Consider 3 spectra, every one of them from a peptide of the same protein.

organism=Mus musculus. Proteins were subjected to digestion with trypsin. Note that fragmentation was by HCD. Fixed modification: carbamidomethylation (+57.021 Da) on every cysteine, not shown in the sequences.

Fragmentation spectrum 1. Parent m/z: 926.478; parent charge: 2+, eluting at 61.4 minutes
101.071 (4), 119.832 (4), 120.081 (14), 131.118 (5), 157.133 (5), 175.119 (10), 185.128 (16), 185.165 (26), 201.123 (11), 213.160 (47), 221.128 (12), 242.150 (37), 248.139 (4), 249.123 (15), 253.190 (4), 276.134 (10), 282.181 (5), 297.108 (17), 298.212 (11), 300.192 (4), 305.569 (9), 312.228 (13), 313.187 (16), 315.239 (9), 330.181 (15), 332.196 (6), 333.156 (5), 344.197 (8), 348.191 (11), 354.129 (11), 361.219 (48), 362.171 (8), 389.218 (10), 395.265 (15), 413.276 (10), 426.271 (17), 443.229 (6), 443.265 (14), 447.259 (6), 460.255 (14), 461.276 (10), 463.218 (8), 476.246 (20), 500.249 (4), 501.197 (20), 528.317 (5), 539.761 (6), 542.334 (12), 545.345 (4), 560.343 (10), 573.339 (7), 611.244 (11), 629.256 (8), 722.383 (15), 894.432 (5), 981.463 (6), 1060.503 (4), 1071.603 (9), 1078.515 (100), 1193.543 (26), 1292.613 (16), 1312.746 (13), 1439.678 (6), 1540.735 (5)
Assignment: LVVTFVDPSGDFVDSVR
Confidence in the match: near certain
Competing matches: none close
Peak labels: 120.081: Imm-F; 175.119: y1; 185.165: a2; 201.123: internal-VT; 213.160: b2; 221.128: internal-TF-CO; 249.123: internal-TF; 282.181: internal-VVT-H2O; 300.192: internal-VVT; 312.228: b3; 330.181: internal-VTF-H2O; 348.191: internal-VTF; 361.219: y3; 362.171: internal-FVD; 395.265: b4-H2O; 413.276: b4; 447.259: internal-VVTF; 463.218: internal-TFVD; 476.246: y4; 539.761: y10++; 542.334: b5-H2O; 560.343: b5; 722.383: y6; 894.432: y8; 981.463: y9; 1060.503: y10-H2O; 1078.515: y10; 1193.543: y11; 1292.613: y12; 1439.678: y13; 1540.735: y14

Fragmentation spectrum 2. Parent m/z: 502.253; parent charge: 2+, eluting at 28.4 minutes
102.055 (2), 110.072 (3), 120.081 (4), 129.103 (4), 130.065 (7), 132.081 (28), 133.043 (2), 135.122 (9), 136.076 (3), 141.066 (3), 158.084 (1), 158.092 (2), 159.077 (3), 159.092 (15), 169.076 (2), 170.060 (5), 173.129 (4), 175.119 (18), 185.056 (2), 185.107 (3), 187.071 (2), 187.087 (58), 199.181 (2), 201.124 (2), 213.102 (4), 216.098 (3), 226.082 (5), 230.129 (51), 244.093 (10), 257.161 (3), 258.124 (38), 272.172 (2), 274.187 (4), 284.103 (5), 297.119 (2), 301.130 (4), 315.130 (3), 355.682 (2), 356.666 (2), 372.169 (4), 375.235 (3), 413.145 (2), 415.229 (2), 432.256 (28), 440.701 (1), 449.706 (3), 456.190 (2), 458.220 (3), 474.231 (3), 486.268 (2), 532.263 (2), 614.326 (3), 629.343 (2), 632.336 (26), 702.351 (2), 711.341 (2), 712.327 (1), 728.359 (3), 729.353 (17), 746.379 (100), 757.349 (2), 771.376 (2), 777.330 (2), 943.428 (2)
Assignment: AWNEAGTVR
Confidence in the match: near certain
Competing matches: none close
Peak labels: 102.055: Imm-E; 141.066: internal-GT-H2O; 158.092: y1-NH3; 159.077: internal-GT; 159.092: Imm-W; 173.129: internal-TV-CO; 175.119: y1; 201.124: internal-TV; 216.098: internal-NE-CO; 226.082: internal-NE-H2O; 230.129: a2; 244.093: internal-NE; 257.161: y2-NH3; 258.124: b2; 274.187: y2; 297.119: internal-NEA-H2O; 301.130: internal-WN; 315.130: internal-NEA; 372.169: b3; 375.235: y3; 415.229: y4-NH3; 432.256: y4; 458.220: y8-NH3++; 486.268: y5-NH3; 614.326: y6-H2O; 632.336: y6; 729.353: y7-NH3; 746.379: y7

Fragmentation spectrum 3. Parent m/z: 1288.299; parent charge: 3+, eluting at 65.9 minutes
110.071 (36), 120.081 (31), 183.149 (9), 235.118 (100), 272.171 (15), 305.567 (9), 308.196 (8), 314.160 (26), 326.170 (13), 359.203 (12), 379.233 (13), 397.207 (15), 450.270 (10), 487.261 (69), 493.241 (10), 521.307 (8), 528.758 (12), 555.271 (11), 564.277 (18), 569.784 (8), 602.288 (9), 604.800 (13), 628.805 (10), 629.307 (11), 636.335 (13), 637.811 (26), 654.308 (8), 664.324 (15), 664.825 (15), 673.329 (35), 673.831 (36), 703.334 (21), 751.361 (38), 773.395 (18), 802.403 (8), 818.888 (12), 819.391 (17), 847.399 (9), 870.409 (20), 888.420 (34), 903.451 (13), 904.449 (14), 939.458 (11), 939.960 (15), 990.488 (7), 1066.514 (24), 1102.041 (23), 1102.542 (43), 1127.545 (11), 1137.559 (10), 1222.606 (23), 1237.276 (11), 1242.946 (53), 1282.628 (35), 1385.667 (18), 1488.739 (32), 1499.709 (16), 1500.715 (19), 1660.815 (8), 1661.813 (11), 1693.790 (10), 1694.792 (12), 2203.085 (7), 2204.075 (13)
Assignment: HPPLAAADDPAAFAMLAPLDALGHNYGVYTVTDQSPR
Confidence in the match: near certain
Competing matches: none close
Peak labels: 110.071: Imm-H; 120.081: Imm-F; 235.118: b2; 272.171: y2; 308.196: internal-PPL; 314.160: b3-H2O; 326.170: internal-PLD; 359.203: y3; 379.233: internal-PPLA; 397.207: internal-APLD; 450.270: internal-PPLAA; 487.261: y4; 493.241: b10++; 521.307: internal-PPLAAA; 528.758: b11++; 555.271: b12-H2O++; 564.277: b12++; 602.288: y5; 628.805: b13-H2O++; 629.307: b13-H2O++ 13C; 637.811: b13++; 664.324: b14-H2O++; 664.825: b14-H2O++ 13C; 673.329: b14++; 673.831: b14++ 13C; 703.334: y6; 773.395: b8; 802.403: y7; 818.888: y14++; 819.391: y14++ 13C; 847.399: y15++; 870.409: b9-H2O; 888.420: b9; 903.451: y8; 904.449: y8 13C; 939.458: y17++; 939.960: y17++ 13C; 1066.514: y9; 1102.041: y20++; 1102.542: y20++ 13C; 1127.545: b12; 1137.559: y21++; 1222.606: y11; 1282.628: p-NH3+++; 1385.667: y12; 1499.709: y13; 1500.715: y13 13C; 1660.815: b17; 1661.813: b17 13C; 1693.790: y15; 1694.792: y15 13C; 2203.085: y20; 2204.075: y20 13C

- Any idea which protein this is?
  Cartilage intermediate layer protein 2 (Cilp2, D3Z7H8).

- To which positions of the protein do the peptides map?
  AWNEAGTVR (362-370), LVVTFVDPSGDFVDSVR (521-537), HPPLAAADDPAAFAMLAPLDALGHNYGVYTVTDQSPR (1040-1076).

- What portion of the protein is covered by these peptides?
  63 of its 1162 residues (5%).